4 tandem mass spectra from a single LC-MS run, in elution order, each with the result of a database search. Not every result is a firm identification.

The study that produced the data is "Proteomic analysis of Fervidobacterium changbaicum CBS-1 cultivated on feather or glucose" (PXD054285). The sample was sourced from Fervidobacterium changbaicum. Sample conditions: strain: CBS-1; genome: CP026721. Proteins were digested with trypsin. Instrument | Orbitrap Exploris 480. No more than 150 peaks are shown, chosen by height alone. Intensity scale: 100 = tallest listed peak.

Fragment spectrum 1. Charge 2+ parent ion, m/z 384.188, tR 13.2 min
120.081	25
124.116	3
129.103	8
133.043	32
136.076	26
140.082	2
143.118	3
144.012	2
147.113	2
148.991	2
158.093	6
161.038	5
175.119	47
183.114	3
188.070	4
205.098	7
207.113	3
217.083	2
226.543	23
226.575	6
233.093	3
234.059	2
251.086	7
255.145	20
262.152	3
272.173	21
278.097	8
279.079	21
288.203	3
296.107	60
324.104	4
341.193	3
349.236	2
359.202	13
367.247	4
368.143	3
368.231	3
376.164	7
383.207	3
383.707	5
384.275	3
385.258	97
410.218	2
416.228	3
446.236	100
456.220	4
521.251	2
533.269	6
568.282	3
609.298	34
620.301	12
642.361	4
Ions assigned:
y1 +R 175.119
y2 +S 262.152
y4 +PS 446.236
y5 +S 533.269
y6 +S 620.301
y1-NH3 158.093
a2 207.113
F immonium 120.081
Proposed sequence: FSSPSSR
Conf.: very strong, 98%
Other possibilities: none close
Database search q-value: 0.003 | Species: Fervidobacterium changbaicum | Residues the ladder does not order: P4-S5

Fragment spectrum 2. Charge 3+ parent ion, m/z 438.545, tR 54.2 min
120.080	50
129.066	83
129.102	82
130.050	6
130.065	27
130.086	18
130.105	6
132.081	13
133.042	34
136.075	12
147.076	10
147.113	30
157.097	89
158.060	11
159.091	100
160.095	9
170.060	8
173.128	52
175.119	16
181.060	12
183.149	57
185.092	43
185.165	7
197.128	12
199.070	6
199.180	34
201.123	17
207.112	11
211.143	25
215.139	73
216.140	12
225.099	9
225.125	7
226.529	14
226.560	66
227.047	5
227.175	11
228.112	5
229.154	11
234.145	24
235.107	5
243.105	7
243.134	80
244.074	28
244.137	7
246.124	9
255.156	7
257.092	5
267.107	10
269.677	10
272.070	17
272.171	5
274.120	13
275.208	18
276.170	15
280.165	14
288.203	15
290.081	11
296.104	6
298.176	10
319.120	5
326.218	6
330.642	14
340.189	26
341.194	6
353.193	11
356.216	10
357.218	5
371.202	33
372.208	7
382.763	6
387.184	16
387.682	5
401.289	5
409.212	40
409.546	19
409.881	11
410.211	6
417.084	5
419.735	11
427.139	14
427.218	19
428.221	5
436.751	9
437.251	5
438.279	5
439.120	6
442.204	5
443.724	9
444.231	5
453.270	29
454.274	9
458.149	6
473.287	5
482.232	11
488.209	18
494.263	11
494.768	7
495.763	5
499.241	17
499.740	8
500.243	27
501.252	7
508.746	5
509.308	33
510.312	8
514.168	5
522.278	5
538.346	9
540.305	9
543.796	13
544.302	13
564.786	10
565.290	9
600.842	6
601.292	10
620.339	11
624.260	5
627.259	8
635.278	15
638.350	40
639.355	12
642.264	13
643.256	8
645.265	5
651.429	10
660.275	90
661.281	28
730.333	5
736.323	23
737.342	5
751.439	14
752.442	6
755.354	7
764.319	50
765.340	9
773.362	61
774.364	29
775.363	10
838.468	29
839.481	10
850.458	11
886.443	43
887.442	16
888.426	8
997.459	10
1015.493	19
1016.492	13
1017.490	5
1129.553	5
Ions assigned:
y1 +K 147.113
y2 +K 275.208
y4 +SF 509.308
y4 2+ 255.156
y5 +E 638.350
y6 +L 751.439
y7 +S 838.468
y7 2+ 419.735
b2 +EC[+57.0215] 290.081
y1-H2O 129.102
y1-NH3 130.086
y5-H2O 620.339
b2-H2O 272.070
b3-H2O 458.149
F immonium 120.080
C(cam) immonium 133.042
W immonium 159.091
W immonium M+1 160.095
y4 M+1 510.312
y5 M+1 639.355
y6 M+1 752.442
Proposed sequence: EC[+57.0215]WSLESFKK
Conf.: very strong, 98%
Other possibilities: none close
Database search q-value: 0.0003 | Species: Fervidobacterium changbaicum | Residues the ladder does not order: E1-C2, S7-F8

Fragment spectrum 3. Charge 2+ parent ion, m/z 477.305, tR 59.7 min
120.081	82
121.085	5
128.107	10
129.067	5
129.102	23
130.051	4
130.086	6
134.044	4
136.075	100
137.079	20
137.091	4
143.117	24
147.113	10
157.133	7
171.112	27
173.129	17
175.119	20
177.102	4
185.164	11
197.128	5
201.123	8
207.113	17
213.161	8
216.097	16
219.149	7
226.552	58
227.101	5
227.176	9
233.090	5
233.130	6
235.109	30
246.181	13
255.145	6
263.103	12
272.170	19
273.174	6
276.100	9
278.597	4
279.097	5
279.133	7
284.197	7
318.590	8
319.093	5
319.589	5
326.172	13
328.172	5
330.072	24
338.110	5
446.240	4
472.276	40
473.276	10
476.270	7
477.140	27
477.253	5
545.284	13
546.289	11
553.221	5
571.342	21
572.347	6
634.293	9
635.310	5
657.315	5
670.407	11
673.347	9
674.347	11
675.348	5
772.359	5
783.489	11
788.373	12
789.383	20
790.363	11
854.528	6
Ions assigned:
y1 +K 147.113
y2 +V 246.181
y4 +PE 472.276
y5 +V 571.342
y6 +V 670.407
y7 +L 783.489
y8 +A 854.528
b2 +VA 171.112
b3 +L 284.197
y1-H2O 129.102
y1-NH3 130.086
a2 143.117
internal-VPE 326.172
y4 M+1 473.276
y5 M+1 572.347
Proposed sequence: VALVVPEVK
Conf.: very strong, 99%
Other possibilities: none close
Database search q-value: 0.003 | Species: Fervidobacterium changbaicum | Residues the ladder does not order: P6-E7

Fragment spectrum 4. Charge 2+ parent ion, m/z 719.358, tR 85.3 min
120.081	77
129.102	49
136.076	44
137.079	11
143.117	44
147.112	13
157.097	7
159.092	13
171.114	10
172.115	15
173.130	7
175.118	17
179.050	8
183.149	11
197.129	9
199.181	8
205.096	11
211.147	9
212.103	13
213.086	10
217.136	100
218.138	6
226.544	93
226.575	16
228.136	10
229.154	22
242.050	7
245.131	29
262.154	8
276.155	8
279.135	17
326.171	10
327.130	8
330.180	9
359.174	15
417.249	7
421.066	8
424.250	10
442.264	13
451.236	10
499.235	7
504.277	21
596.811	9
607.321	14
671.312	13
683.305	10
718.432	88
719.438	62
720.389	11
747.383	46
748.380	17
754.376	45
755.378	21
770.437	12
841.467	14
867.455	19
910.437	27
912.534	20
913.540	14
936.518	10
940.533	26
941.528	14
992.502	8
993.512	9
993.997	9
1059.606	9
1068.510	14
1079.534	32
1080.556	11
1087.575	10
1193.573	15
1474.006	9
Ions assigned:
y2 +KE 276.155
y6 754.376
y7 +I 867.455
y9 +PD 1079.534
y10 +N 1193.573
b2 +MI 245.131
b3 +N 359.174
b8-H2O 910.437
a2 217.136
internal-PDI 326.171
internal-NPD 327.130
internal-PFSFK 607.321
F immonium 120.081
a2 M+1 218.138
y6 M+1 755.378
Proposed sequence: MINPDIPFSFKE
Conf.: moderate, 70%
Other possibilities: something unlisted - very weak, 30%